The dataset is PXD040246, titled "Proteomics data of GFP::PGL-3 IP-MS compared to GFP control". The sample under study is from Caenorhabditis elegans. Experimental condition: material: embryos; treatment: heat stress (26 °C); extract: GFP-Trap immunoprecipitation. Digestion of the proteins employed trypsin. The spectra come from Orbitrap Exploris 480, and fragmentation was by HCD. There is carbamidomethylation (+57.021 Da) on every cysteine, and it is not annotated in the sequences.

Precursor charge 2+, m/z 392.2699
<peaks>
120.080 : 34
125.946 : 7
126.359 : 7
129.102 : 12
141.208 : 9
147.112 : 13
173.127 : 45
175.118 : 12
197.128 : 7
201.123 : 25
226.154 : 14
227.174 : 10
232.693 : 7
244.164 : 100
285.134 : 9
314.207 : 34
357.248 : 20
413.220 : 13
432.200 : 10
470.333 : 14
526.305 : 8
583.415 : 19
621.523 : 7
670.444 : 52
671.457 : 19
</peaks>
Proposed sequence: LSIILPK (prob. 85%); or another sequence or form (prob. 15%)
Modified residues: none | Theoretical neutral mass: 782.5266 Da | Error: -1.7 ppm | Matched intensity: 71% | Bond coverage: 6 of 6 | Order taken from the database: none
Identified fragments: 147.112 [y(1)], 244.164 [y(2)], 357.248 [y(3)], 470.333 [y(4)], 583.415 [y(5)], 670.444 [y(6)], 201.123 [b(2)], 314.207 [b(3)], 129.102 [y(1)-H2O], 226.154 [y(2)-H2O], 173.127 [a(2)], 227.174 [internal II]